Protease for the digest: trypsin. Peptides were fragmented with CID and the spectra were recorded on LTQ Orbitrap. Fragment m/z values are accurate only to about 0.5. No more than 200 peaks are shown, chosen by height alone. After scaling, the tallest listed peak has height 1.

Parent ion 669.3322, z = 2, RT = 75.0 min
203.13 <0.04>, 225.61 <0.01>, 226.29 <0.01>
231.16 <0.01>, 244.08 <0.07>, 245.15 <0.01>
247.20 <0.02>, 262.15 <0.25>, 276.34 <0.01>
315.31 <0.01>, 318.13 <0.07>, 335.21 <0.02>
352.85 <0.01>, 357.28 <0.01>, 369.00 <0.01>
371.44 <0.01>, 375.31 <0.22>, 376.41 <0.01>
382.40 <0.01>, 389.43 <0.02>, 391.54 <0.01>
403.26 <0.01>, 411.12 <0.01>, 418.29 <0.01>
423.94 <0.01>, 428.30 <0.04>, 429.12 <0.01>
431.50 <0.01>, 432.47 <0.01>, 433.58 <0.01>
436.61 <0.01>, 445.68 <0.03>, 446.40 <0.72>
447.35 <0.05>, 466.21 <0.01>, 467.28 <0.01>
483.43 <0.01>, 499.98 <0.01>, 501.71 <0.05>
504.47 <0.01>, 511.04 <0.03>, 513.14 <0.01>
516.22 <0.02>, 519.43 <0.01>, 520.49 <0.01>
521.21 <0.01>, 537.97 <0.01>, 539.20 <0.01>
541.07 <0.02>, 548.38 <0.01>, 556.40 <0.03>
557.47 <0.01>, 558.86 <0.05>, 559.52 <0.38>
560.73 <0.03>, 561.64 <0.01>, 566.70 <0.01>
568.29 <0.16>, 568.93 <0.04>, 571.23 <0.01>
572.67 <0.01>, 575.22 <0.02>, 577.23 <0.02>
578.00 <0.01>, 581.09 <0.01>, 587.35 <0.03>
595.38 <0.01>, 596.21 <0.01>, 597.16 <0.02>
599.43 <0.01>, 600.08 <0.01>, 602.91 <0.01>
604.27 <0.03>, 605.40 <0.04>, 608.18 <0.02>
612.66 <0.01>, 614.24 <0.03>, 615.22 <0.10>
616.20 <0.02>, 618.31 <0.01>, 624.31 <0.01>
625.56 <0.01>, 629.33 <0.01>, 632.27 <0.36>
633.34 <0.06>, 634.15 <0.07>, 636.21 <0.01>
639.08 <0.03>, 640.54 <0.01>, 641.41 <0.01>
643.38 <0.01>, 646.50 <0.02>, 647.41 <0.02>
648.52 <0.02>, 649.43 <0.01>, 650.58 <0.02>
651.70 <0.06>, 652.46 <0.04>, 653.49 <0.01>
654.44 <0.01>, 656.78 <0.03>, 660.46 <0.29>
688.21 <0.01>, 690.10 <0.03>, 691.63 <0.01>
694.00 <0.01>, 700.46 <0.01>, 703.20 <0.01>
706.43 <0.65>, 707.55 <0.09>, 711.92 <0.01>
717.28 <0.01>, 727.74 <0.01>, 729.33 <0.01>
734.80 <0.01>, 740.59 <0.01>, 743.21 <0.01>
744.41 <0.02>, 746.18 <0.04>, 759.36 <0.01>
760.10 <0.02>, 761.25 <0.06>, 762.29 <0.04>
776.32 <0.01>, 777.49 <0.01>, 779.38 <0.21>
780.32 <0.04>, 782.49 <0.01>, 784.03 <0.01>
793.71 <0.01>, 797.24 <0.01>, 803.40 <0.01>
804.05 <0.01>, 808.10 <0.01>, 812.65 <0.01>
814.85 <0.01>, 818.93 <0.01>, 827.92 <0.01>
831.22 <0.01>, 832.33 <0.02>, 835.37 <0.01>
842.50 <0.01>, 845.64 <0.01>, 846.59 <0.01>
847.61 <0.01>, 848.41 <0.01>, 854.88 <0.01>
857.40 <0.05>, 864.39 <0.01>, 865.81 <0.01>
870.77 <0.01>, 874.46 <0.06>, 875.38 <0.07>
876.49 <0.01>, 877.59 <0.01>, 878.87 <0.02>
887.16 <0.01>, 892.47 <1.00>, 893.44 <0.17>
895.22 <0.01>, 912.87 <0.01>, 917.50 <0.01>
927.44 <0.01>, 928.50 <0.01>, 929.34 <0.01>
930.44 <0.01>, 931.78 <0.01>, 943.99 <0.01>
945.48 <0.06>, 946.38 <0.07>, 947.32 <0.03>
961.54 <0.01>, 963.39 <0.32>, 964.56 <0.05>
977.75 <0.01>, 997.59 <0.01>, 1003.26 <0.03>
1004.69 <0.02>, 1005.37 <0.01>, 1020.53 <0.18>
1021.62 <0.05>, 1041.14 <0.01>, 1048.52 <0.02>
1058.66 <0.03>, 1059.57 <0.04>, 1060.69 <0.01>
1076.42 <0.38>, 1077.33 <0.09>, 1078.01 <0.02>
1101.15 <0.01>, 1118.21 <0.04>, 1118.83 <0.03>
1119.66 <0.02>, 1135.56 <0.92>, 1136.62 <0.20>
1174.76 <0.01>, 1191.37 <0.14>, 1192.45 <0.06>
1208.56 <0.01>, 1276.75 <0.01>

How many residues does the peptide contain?
The peptide is 11 residues long.

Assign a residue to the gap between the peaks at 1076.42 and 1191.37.
Here the gap is 114.95, a match for aspartate (D) with its residue mass of 115.03.

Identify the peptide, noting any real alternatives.
AMDQWFIALDK
Match confidence: 0.99

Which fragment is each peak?
y2 +DK (262.15); y3 +L (375.31); y4 +A (446.40); y5 +I (559.52); y6 +F (706.43); y7 +W (892.47); y8 +Q (1020.53); y9 +D (1135.56); y9++ (568.29); b2 +AM (203.13); b3 +D (318.13); b5 +QW (632.27); b6 +F (779.38); b8 +IA (963.39); b9 +L (1076.42); b10 +D (1191.37); y2-H2O (244.08); b5-H2O (614.24); b5-NH3 (615.22); b6-H2O (761.25); b8-H2O (945.48); b8-NH3 (946.38); b9-H2O (1058.66); b9-NH3 (1059.57); a5 (604.27); parent-H2O++ (660.46); y3 iso1 (376.41); y4 iso1 (447.35); b5-NH3 iso1 (616.20); b5 iso1 (633.34); y6 iso1 (707.55); b6 iso1 (780.32); y7 iso1 (893.44); b8-NH3 iso1 (947.32); b8 iso1 (964.56); y8 iso1 (1021.62); b9-NH3 iso1 (1060.69); b9 iso1 (1077.33); y9 iso1 (1136.62); b10 iso1 (1192.45)

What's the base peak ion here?
For m/z 892.47, the assignment is y7: the last 7 residues (WFIALDK), charge 1+.

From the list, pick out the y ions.
y2, y3, y4, y5, y6, y7, y8 and y9.